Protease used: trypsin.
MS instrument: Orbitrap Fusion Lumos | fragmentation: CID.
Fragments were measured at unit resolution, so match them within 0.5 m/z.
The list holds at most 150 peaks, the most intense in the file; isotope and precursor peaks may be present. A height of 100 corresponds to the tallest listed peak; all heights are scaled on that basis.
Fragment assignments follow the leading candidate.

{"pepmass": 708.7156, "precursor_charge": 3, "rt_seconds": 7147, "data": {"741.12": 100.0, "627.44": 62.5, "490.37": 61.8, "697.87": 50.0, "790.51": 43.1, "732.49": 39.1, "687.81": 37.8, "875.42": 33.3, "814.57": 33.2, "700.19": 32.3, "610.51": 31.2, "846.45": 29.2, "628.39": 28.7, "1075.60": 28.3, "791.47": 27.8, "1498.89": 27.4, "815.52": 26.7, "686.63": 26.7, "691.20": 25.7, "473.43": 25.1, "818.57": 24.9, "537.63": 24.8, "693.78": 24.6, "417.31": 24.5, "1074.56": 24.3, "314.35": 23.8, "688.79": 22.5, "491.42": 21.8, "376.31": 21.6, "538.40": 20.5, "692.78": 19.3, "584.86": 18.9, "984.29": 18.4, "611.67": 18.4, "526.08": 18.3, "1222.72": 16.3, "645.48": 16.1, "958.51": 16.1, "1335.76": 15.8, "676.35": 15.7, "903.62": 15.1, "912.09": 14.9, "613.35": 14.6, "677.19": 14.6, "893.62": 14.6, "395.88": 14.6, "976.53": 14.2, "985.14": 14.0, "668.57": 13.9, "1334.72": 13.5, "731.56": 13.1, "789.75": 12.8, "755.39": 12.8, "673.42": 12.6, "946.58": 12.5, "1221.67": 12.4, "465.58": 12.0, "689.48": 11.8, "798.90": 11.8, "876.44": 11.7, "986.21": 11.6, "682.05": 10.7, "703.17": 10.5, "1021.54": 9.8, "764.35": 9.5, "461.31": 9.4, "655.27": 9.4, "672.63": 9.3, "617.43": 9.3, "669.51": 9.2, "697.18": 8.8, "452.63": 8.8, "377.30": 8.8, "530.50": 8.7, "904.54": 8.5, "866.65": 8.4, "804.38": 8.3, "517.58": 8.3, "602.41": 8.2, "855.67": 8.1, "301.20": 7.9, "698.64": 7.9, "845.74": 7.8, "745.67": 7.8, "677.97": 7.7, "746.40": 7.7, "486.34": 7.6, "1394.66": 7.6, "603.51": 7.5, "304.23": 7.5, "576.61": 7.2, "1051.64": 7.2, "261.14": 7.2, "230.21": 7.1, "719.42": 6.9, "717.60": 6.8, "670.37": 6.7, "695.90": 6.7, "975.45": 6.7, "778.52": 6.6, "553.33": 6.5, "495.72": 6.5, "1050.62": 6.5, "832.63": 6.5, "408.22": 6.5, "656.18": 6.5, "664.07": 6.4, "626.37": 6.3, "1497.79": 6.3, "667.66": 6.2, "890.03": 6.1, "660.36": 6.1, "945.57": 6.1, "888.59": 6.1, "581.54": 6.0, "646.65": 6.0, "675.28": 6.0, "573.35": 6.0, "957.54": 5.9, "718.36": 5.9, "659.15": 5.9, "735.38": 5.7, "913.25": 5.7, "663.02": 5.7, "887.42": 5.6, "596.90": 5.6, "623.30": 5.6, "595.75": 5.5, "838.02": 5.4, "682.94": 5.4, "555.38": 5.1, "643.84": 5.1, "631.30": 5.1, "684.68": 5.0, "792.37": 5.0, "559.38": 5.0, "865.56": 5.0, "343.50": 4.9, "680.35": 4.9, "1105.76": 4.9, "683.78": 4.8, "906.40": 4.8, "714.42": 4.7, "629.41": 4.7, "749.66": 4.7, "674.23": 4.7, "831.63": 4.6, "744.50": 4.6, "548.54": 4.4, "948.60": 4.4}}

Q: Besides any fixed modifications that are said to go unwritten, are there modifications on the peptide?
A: Yes, the peptide has a TMT 6/10/11-plex tag on the N-terminus and a TMT 6/10/11-plex tag on K14.

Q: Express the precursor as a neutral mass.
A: 2123.125 Da, the result of (m/z minus 1.00728) times 3.

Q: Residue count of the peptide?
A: Peptide length = 14 residues.

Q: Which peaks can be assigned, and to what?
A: [(376.31, "y1 +K[+229.1629]"), (490.37, "y2 +N"), (627.44, "y3 +H"), (314.35, "y3(2+)"), (790.51, "y4 +Y"), (395.88, "y4(2+)"), (903.62, "y5 +L"), (1050.62, "y6 +F"), (526.08, "y6(2+)"), (301.20, "b1 +[+229.1629]-A"), (486.34, "b3 +GQ"), (573.35, "b4 +S"), (814.57, "b6 +LQ"), (945.57, "b7 +M"), (1074.56, "b8 +E"), (1221.67, "b9 +F"), (1334.72, "b10 +L"), (1497.79, "b11 +Y"), (875.42, "b13(2+) +HN"), (555.38, "b4-18"), (473.43, "b7(2+) or y2-17"), (491.42, "y2 iso1"), (628.39, "y3 iso1"), (791.47, "y4 iso1"), (904.54, "y5 iso1")]

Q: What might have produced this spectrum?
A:
- [+229.1629]-AGQSLQMEFLYHNK[+229.1629], probability 99%

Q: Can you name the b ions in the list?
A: b1, b3, b4, b6, b7, b8, b9, b10, b11 and b13.

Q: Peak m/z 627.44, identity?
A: Peak at m/z 627.44, assigned y3: the last 3 residues (HNK), charge 1+.

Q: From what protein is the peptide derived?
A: Arf-GAP with Rho-GAP domain, ANK repeat and PH domain-containing protein 2 (ARAP2, Q8WZ64), residues 857 to 870.

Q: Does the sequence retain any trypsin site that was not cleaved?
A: None present.